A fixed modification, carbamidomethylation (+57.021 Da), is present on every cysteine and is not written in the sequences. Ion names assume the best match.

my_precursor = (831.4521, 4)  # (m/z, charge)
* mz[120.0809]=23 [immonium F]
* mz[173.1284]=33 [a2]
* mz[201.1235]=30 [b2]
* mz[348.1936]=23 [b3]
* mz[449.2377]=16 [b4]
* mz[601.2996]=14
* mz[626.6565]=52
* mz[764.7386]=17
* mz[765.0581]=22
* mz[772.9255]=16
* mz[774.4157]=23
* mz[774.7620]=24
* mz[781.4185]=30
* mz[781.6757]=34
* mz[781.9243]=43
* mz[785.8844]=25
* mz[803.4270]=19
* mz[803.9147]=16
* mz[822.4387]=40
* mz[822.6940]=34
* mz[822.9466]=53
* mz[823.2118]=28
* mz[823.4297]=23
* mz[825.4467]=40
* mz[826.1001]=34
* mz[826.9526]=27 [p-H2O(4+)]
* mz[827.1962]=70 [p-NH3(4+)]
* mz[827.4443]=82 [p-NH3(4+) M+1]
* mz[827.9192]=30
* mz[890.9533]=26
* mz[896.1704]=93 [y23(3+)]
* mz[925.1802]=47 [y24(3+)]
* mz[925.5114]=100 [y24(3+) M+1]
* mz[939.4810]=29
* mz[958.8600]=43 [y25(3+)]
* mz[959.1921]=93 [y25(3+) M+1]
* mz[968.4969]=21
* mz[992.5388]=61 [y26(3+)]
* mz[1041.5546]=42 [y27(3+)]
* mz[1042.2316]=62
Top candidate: SLFTTSPLLLQYIPRPTSRVGLFLDCEAK
Posterior probability: 60%
Lower-ranked matches: none close
Neutral mass: 3321.779 Da

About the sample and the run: Recorded for this sample: run type: standard. The data were collected using HCD fragmentation. Source: synthetic peptides.